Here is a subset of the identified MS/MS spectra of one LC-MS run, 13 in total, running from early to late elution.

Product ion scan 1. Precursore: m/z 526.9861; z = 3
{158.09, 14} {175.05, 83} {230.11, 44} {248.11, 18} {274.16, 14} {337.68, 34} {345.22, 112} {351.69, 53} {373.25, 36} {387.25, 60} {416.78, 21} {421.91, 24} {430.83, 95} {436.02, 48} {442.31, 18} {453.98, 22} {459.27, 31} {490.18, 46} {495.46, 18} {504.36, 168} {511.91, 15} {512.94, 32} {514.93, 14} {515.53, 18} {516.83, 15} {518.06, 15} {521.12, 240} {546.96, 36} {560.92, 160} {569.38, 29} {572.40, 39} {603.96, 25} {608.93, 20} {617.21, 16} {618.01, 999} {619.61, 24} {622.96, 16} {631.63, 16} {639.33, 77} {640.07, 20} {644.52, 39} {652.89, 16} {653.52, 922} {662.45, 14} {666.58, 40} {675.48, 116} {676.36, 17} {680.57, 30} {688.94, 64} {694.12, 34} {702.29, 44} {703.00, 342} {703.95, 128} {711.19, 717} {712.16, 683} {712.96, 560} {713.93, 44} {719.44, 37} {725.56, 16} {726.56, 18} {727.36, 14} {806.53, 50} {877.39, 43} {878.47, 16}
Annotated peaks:
ion	m/z
y_1 +R	175.05
y_4 +NAV	459.27
y_4^2	230.11
y_5 +L	572.40
y_6 +F	719.44
y_7 +S	806.53
y_8 +A	877.39
b_3^2 +[TMT6plex]-DK[TMT6plex]A	387.25
b_5^2 +SF	504.36
b_6^2 +L	560.92
b_8^2 +NA	653.52
b_9^2 +V	703.00
y_3 or b_1	345.22
b_4^2 or y_8-NH3^2	430.83
y_9^2 or b_7^2	618.01
precursor-H2O^3	521.12
y_8 iso1	878.47
Candidate peptides: {"[TMT6plex]-DK[TMT6plex]ASFLNAVR": 0.99}
Elemental formula: C65[13C]8H121N17[15N]2O19
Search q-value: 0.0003
Source protein: Evolutionarily conserved signaling intermediate in Toll pathway, mitochondrial (Ecsit, Q9QZH6)
Stretches of unproven order: D1-K2, N7-A8

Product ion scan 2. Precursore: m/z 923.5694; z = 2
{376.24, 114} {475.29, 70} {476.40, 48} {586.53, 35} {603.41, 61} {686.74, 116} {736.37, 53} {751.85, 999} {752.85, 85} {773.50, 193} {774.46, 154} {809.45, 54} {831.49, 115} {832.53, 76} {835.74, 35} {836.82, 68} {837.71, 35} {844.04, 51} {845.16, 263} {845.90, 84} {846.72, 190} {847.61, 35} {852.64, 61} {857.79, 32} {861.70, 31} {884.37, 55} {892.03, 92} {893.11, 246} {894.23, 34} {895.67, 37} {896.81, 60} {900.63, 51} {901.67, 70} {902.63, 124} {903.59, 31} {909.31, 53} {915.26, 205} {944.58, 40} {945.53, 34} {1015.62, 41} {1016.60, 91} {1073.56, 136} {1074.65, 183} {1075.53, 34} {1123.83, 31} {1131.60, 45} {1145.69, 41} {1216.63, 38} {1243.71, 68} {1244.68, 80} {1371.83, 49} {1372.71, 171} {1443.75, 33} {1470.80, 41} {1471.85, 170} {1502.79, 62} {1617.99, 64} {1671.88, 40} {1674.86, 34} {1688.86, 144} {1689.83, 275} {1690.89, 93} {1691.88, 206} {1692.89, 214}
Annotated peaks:
ion	m/z
y_1 +K[TMT6plex]	376.24
y_2 +V	475.29
y_3 +Q	603.41
y_5 +GL	773.50
y_6 +E	902.63
y_7 +L	1015.62
y_9^2 +K[TMT6plex]E	751.85
b_3 +[TMT6plex]-DK[TMT6plex]E	831.49
b_4 +L	944.58
b_5 +E	1073.56
b_7 +GL	1243.71
b_8 +Q	1371.83
b_9 +V	1470.80
b_3 iso1	832.53
y_6 iso1	903.59
Candidate peptides: {"[TMT6plex]-DK[TMT6plex]ELEGLQVK[TMT6plex]": 0.99}
Elemental formula: C74[13C]12H147N16[15N]3O24
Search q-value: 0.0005
Source protein: Alpha-taxilin (Txlna, Q6PAM1)
Stretches of unproven order: K2-E3, G6-L7

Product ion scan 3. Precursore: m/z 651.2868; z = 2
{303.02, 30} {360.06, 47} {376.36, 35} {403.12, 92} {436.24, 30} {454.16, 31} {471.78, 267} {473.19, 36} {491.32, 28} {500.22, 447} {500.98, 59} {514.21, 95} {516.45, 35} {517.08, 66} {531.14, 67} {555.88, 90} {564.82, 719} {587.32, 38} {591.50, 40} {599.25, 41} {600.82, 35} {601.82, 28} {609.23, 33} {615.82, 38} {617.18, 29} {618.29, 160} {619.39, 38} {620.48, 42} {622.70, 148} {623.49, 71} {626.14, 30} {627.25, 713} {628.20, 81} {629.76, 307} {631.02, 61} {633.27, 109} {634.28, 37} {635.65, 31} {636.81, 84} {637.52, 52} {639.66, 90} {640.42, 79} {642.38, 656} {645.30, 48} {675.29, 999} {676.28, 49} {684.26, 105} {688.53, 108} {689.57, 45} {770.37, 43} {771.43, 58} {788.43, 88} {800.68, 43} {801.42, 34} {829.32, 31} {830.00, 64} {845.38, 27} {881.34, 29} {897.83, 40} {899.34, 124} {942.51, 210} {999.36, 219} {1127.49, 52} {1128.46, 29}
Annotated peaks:
ion	m/z
y_2 +C[Nethylmaleimide]R	403.12
y_3 +Q	531.14
y_4 +S	618.29
y_5 +G	675.29
y_6 +L	788.43
y_7 +G	845.38
y_8 +P	942.51
y_8^2	471.78
y_9 +G	999.36
y_9^2	500.22
y_10^2 +E	564.82
b_2 +[Acetyl]-ME	303.02
b_3 +G	360.06
b_5 +PG	514.21
b_6 +L	627.25
b_7 +G	684.26
b_9 +SQ	899.34
b_10 +C[Nethylmaleimide]	1127.49
y_6-H2O	770.37
y_10-H2O^2	555.88
b_6-H2O	609.23
b_9-H2O	881.34
a_6	599.25
precursor-H2O^2	642.38
y_4 iso1	619.39
b_6 iso1	628.20
y_5 iso1	676.28
Candidate peptides: {"[Acetyl]-MEGPGLGSQC[Nethylmaleimide]R": 0.99}
Elemental formula: C52H84N16O19S2
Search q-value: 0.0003
Source protein: Palmitoyltransferase ZDHHC13 (Zdhhc13, Q9CWU2)
Stretches of unproven order: none

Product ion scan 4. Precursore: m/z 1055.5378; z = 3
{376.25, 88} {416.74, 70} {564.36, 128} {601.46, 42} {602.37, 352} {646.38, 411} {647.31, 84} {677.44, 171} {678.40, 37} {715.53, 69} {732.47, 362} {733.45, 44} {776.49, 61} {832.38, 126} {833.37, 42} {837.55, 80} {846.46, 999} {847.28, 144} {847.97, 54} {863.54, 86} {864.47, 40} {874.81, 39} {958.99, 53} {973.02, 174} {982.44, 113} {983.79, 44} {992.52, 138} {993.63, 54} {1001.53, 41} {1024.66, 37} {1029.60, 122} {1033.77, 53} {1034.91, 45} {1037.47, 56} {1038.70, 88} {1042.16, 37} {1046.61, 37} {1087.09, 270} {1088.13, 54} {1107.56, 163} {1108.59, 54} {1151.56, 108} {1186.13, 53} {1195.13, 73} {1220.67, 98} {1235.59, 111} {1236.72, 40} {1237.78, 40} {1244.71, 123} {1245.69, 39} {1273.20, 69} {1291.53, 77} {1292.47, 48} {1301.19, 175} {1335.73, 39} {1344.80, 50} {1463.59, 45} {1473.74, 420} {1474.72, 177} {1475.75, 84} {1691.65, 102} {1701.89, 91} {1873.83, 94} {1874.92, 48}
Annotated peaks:
ion	m/z
y_1 +K[TMT6plex]	376.25
y_3 +ST	564.36
y_4 +L	677.44
y_5 +V	776.49
y_6 +S	863.54
y_7 +E	992.52
y_8 +D	1107.56
y_9 +I	1220.67
y_12 +GPV	1473.74
y_14 +LD	1701.89
y_16 +GD	1873.83
b_5	832.38
b_5^2	416.74
b_9	1291.53
b_9^2	646.38
b_11 +GD	1463.59
b_11^2	732.47
b_13 +LD	1691.65
b_13^2	846.46
b_14^2 +G	874.81
b_16^2 +PV	973.02
b_17^2 +I	1029.60
b_18^2 +D	1087.09
b_19^2 +E	1151.56
b_20^2 +S	1195.13
b_21^2 +V	1244.71
b_22^2 +L	1301.19
b_23^2 +S	1344.80
b_20-H2O^2	1186.13
b_21-H2O^2	1235.59
b_23-H2O^2	1335.73
y_4 iso1	678.40
b_5 iso1	833.37
y_6 iso1	864.47
y_7 iso1	993.63
y_8 iso1	1108.59
b_9 iso1	1292.47
y_12 iso1	1474.72
y_16 iso1	1874.92
Candidate peptides: {"[TMT6plex]-TRTEDSEQDGDLDGPVIDESVLSTK[TMT6plex]": 0.99}
Elemental formula: C126[13C]8H220N32[15N]2O53
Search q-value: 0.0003
Source protein: Terminal uridylyltransferase 7 (Tut7, Q5BLK4)
Stretches of unproven order: T1-D5, S6-D9, G10-D11, L12-D13, P15-V16

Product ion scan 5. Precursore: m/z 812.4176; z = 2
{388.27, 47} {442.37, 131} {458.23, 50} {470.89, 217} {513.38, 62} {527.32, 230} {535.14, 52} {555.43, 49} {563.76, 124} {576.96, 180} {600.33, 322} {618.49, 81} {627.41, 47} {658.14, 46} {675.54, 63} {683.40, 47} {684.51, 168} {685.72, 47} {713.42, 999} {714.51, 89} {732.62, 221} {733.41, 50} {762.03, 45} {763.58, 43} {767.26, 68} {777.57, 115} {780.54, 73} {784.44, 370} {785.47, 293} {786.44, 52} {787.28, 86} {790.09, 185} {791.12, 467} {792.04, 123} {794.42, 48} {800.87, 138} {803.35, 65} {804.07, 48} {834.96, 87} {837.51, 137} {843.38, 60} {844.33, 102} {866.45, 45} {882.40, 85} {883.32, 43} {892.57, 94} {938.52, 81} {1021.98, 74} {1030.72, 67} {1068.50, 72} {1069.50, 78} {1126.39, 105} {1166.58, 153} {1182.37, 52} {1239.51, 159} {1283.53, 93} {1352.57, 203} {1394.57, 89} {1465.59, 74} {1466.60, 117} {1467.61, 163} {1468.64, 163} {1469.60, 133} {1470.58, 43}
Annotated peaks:
ion	m/z
y_5	555.43
y_6 +Q	683.40
y_7 +P	780.54
y_8 +G	837.51
y_9 +T	938.52
y_10 +C[Nethylmaleimide]	1166.58
b_1 +[TMT6plex]-C[Nethylmaleimide]	458.23
b_3 +C[Nethylmaleimide]T	787.28
b_4 +G	844.33
b_6 +PQ	1069.50
b_7 +G	1126.39
b_8 +L	1239.51
b_9 +L	1352.57
a_2	658.14
precursor-H2O^2	803.35
Candidate peptides: {"[TMT6plex]-C[Nethylmaleimide]C[Nethylmaleimide]TGPQGLLPR": 0.90}
Elemental formula: C67[13C]4H115N18[15N]O20S2
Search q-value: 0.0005
Source protein: Vacuolar protein sorting 13D (Vps13d, B1ART2)
Stretches of unproven order: P10-R11

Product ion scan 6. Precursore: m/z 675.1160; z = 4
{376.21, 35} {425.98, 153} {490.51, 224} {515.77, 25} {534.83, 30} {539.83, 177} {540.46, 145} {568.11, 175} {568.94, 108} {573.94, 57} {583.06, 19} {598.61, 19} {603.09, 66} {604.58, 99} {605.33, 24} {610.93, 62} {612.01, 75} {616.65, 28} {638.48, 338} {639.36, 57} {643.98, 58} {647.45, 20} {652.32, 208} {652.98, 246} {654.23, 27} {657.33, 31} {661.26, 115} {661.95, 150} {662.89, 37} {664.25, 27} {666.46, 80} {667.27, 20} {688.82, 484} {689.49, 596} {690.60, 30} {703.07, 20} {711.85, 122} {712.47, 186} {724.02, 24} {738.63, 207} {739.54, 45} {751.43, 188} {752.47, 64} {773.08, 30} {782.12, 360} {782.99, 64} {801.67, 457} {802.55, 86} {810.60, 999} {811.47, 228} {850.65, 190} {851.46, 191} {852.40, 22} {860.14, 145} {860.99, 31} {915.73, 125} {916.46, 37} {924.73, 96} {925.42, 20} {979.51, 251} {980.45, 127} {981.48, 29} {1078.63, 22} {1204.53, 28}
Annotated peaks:
ion	m/z
y_11^2	638.48
y_12^2 +T	688.82
y_13^2 +V	738.63
y_14^2 +S	782.12
y_15^2 +G	810.60
y_16^2 +V	860.14
y_17^2 +E	924.73
b_4	604.58
b_5 +F	751.43
b_6 +V	850.65
b_7 +E	979.51
b_7^2	490.51
b_8 +V	1078.63
b_8^2	539.83
b_11^2 +GSV	661.26
b_12^2 +T	711.85
y_15-H2O^2	801.67
b_11-H2O^2	652.32
b_12-H2O^2	703.07
y_11^3 or b_6^2	425.98
b_5 iso1	752.47
b_7 iso1	980.45
Candidate peptides: {"[TMT6plex]-LGFGFVEVGSVTPQPQEGNPRPR": 0.90}
Elemental formula: C118[13C]4H190N33[15N]O35
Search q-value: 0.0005
Source protein: Dihydroorotate dehydrogenase (quinone), mitochondrial (Dhodh, O35435)
Stretches of unproven order: L1-G4, P13-R23

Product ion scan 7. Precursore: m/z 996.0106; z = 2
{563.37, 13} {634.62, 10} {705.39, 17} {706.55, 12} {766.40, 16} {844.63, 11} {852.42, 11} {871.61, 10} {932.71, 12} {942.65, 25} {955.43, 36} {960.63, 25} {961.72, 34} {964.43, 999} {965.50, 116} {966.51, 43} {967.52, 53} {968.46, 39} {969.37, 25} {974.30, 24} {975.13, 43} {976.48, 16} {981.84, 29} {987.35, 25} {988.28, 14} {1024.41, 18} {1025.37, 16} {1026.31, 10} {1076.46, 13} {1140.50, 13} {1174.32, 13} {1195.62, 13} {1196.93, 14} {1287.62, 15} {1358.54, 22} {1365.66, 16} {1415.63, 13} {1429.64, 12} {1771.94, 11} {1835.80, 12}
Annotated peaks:
ion	m/z
b_7	967.52
b_7 iso1	968.46
Candidate peptides: {"[TMT6plex]-GLYAAFDC[Nethylmaleimide]TATM[Oxidation]K[TMT6plex]": 0.90}
Elemental formula: C83[13C]8H141N17[15N]2O26S2
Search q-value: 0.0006
Stretches of unproven order: G1-D7, C8-K13

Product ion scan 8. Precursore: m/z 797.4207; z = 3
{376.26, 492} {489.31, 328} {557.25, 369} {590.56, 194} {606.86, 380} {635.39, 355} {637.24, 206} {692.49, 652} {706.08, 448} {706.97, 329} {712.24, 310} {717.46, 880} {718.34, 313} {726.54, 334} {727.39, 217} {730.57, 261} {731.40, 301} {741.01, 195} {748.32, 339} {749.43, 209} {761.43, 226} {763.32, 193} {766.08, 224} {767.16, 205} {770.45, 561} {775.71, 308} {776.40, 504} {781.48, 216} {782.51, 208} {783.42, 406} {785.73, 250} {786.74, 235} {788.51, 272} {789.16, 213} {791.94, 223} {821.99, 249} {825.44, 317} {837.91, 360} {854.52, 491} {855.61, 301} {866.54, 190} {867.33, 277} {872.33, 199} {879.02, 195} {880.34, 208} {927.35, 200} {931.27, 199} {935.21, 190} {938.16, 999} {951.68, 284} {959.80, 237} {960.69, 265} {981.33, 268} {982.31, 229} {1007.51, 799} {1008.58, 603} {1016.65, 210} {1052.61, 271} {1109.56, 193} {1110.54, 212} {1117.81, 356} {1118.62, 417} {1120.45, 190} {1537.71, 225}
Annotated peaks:
ion	m/z
y_1 +K[TMT6plex]	376.26
y_2 +L	489.31
y_3 +C[Nethylmaleimide]	717.46
y_4 +H	854.52
y_9^2	692.49
y_12^2 +SGD	821.99
y_14^2 +LL	935.21
y_15^2 +Y	1016.65
b_3 +[TMT6plex]-EYL	635.39
b_4 +L	748.32
b_7 +SGD	1007.51
b_8 +I	1120.45
b_13^2	837.91
b_14^2 +C[Nethylmaleimide]	951.68
y_10-H2O^2	741.01
y_11-H2O	1537.71
y_3 iso1	718.34
b_4 iso1	749.43
y_4 iso1	855.61
b_7 iso1	1008.58
Candidate peptides: {"[TMT6plex]-EYLLSGDISEAEHC[Nethylmaleimide]LK[TMT6plex]": 0.99}
Elemental formula: C100[13C]8H170N22[15N]2O34S
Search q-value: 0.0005
Source protein: Programmed cell death protein 4 (Pdcd4, Q61823)
Stretches of unproven order: S5-D7, S9-E12

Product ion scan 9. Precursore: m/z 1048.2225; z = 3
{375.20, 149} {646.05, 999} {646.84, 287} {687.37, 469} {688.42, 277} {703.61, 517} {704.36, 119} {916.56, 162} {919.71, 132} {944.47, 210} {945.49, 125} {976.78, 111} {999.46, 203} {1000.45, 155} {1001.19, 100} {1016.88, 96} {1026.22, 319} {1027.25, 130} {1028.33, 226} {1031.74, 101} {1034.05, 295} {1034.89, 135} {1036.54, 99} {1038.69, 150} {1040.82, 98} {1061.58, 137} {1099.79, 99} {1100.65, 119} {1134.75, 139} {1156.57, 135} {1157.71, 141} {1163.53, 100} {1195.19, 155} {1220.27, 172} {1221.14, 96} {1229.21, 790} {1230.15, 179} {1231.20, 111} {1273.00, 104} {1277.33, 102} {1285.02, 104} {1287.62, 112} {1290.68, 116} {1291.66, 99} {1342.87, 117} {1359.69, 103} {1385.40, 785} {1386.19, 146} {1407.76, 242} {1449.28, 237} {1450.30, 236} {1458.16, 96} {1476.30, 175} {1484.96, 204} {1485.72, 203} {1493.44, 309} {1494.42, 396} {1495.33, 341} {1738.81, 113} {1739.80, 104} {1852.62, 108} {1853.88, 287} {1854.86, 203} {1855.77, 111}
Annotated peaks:
ion	m/z
y_3 +EAR	375.20
y_7	1061.58
y_10 +GAT	1290.68
y_10^2	646.05
y_11^2 +D	703.61
b_4	687.37
b_7 +GTV	944.47
b_9 +VL	1156.57
b_10 +M	1287.62
b_23^2	1449.28
b_24^2 +A	1484.96
a_7	916.56
b_4 iso1	688.42
b_7 iso1	945.49
y_10 iso1	1291.66
Candidate peptides: {"[TMT6plex]-TIQDGTVVLMATYDDGATK[TMT6plex]LTDEAR": 0.90}
Elemental formula: C129[13C]8H226N32[15N]2O47S
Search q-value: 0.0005
Source protein: Protein FAM3C (Fam3c, Q91VU0)
Stretches of unproven order: T1-D4, G5-V7, V8-L9, A11-D14, G16-T18, K19-D22

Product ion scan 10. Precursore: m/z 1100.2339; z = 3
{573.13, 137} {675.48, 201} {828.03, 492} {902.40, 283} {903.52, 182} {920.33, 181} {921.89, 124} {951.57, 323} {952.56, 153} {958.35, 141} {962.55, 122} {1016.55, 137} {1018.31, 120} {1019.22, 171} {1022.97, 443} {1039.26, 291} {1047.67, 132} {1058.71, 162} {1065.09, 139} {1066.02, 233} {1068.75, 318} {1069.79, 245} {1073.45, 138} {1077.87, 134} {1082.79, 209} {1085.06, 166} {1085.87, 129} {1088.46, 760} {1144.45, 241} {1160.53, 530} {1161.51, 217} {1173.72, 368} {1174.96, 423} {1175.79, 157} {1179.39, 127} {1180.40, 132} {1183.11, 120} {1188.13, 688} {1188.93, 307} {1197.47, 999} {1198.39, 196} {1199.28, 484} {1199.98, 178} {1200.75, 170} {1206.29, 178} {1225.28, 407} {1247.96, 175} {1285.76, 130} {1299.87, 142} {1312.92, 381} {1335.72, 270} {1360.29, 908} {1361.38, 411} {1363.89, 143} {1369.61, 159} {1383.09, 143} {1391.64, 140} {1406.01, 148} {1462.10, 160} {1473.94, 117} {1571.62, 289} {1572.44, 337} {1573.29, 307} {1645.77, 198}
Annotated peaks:
ion	m/z
y_3 +WLK[TMT6plex]	675.48
y_5 +YL	951.57
y_11^2	920.33
y_16^2	1199.28
y_19^2 +ITD	1363.89
b_2 +[TMT6plex]-C[Nethylmaleimide]D	573.13
b_5 +ITD	902.40
b_6 +N	1016.55
b_7 +Q	1144.45
b_12	1645.77
b_16^2	1174.96
b_18^2 +YL	1312.92
b_19^2 +W	1406.01
b_20^2 +L	1462.10
b_5 iso1	903.52
y_5 iso1	952.56
Candidate peptides: {"[TMT6plex]-C[Nethylmaleimide]DITDNQSEVADK[TMT6plex]TEDYLWLK[TMT6plex]": 0.99}
Elemental formula: C137[13C]12H231N30[15N]3O48S
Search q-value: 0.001
Source protein: Nuclear pore complex protein Nup93 (Nup93, Q8BJ71)
Stretches of unproven order: C1-D2, I3-D5, S8-V10, A11-D12, K13-D16, Y17-L18

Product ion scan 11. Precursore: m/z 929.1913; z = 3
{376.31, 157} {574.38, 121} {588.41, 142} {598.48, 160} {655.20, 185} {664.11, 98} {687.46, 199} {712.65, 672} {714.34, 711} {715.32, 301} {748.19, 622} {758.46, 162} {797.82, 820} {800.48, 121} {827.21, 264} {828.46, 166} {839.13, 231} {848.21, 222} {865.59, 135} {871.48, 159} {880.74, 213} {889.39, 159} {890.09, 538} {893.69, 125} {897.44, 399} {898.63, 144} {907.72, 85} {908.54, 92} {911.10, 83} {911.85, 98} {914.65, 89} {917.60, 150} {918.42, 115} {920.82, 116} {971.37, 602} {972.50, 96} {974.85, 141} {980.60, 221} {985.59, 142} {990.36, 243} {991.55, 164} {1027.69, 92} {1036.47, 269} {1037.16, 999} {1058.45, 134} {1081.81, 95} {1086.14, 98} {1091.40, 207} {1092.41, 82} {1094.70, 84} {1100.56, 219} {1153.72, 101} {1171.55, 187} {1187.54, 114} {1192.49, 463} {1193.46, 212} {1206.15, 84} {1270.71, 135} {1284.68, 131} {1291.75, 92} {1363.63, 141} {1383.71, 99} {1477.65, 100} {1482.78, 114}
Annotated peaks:
ion	m/z
y_6	714.34
y_7 +L	827.21
y_8 +Y	990.36
y_9 +T	1091.40
y_10 +T	1192.49
y_13 +DAV	1477.65
b_3 +[TMT6plex]-NK[TMT6plex]G	758.46
b_5 +VQ	985.59
b_7^2 +PL	598.48
b_9^2 +LD	712.65
b_10^2 +A	748.19
b_11^2 +V	797.82
b_12^2 +T	848.21
b_15^2 +TYL	1036.47
b_8-NH3	1291.75
b_12-H2O^2	839.13
b_13-H2O^2	889.39
b_15-H2O^2	1027.69
y_6 iso1	715.32
y_8 iso1	991.55
y_9 iso1	1092.41
y_10 iso1	1193.46
Candidate peptides: {"[TMT6plex]-NK[TMT6plex]GVQPLLDAVTTYLPSPEER": 0.99}
Elemental formula: C119[13C]8H207N29[15N]2O38
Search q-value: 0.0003
Source protein: Ribosome-releasing factor 2, mitochondrial (Gfm2, Q8R2Q4)
Stretches of unproven order: N1-G3, V4-Q5, P6-L7, P16-R21

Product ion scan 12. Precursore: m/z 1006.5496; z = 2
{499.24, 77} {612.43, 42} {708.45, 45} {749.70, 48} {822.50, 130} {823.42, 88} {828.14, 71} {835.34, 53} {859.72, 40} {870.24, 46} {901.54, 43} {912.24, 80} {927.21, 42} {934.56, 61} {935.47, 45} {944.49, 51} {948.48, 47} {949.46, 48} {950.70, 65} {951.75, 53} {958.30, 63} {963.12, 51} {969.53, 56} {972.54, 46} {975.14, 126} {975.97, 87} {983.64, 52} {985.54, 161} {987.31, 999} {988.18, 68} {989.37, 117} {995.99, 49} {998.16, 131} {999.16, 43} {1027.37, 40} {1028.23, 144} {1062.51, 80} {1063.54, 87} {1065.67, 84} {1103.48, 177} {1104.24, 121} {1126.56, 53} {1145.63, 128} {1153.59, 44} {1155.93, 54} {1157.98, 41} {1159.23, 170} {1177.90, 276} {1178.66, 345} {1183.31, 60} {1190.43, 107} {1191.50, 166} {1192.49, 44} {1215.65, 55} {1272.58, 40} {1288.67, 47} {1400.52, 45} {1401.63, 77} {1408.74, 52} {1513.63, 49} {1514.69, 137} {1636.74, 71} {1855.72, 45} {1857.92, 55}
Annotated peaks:
ion	m/z
y_4	499.24
y_5 +L	612.43
y_7 +PI	822.50
y_8 +Q	950.70
b_4	835.34
b_5 +L	948.48
b_6 +N	1062.51
b_7 +Q	1190.43
y_6-NH3	708.45
y_11-H2O	1288.67
y_7 iso1	823.42
Candidate peptides: {"[TMT6plex]-FC[Nethylmaleimide]TELNQPILPNIR": 0.90}
Elemental formula: C88[13C]4H147N22[15N]O25S
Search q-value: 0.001
Source protein: Endonuclease/exonuclease/phosphatase family domain-containing protein 1 (Eepd1, Q3TGW2)
Stretches of unproven order: F1-E4, P8-I9, P11-R14

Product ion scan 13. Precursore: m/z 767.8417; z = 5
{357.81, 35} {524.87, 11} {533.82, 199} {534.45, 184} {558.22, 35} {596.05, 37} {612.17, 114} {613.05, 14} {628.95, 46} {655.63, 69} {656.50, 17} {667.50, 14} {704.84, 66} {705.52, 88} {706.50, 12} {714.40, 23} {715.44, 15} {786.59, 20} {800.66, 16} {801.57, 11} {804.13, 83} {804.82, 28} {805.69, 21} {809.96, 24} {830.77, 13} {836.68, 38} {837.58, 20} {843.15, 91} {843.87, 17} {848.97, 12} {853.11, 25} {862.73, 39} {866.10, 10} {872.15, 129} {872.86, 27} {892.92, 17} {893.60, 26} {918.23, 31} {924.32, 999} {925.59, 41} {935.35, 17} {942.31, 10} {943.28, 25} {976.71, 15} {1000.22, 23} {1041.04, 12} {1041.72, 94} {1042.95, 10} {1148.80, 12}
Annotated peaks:
ion	m/z
y_5	714.40
y_5^2	357.81
y_9^2	533.82
y_10^2 +R	612.17
y_11^2 +S	655.63
y_12^2 +V	704.84
y_15^2 +DSL	862.73
b_12^2	836.68
b_15^2 +LVD	1000.22
b_22^3	924.32
b_26^3	1041.72
Candidate peptides: {"[TMT6plex]-K[TMT6plex]TPESFLGPNAALVDLDSLVSRPGPTPPGSK[TMT6plex]": 0.90}
Elemental formula: C164[13C]12H287N40[15N]3O51
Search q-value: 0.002
Source protein: Epsin-1 (Epn1, Q80VP1)
Stretches of unproven order: K1-A12, L13-D15, D17-L19, P23-T26, P27-K31

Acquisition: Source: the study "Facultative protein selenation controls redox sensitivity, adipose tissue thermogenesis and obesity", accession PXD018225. Organism of origin: Mus musculus. Tissue homogenized with TCEP and iodoacetamide or NEM alkylation, LysC/trypsin digestion, C18 SPE; nanoLC C18 180 min gradient, data-dependent MS/MS on Orbitrap (Fusion/Velos), some experiments with TMT SPS-MS3 quantitation. Digestion of the proteins employed trypsin. Tandem mass spectra were obtained on LTQ Orbitrap Velos by means of CID fragmentation. Fragment masses are of low resolution, good to about 0.5 m/z.